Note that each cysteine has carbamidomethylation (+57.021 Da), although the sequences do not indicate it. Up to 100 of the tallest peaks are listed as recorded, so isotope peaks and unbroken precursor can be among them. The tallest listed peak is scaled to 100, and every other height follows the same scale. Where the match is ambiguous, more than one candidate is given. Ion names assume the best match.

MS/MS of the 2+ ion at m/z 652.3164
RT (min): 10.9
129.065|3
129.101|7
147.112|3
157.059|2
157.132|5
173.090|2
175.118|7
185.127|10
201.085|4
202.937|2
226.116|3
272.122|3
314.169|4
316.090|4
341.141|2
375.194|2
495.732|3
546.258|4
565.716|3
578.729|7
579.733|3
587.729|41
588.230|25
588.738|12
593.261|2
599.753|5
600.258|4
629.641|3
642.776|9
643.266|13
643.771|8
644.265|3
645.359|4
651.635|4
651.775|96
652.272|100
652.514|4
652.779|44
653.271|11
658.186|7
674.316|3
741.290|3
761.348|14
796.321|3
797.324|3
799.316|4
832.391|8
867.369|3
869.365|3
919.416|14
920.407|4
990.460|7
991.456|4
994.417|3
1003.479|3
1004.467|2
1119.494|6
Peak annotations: y1 = 175.12, y3 = 375.19, y5 = 546.26, y6 = 674.32, y7 = 761.35, y8 = 832.39, y9 = 919.42, y10 = 990.46, y10 2+ = 495.73, y11 = 1119.49, b2 = 185.13, b3 = 314.17, a2 = 157.13, internal AEA = 272.12, y10 iso1 = 991.46
Match: LAEASASQGNEAR
Estimated confidence: confident
From protein: LIM zinc-binding domain-containing protein (tag-273, A0A061AD47) | Residues: 737-749 | Protein's organism: Caenorhabditis elegans | Observed mass: 1302.618 Da | Order taken from the database: L1-A2, G9-N10, E11-A12

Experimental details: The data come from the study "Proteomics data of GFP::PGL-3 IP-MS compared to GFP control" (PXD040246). Material from Caenorhabditis elegans was analysed. Digestion enzyme: trypsin. Fragment spectra were generated by HCD and measured on Orbitrap Exploris 480.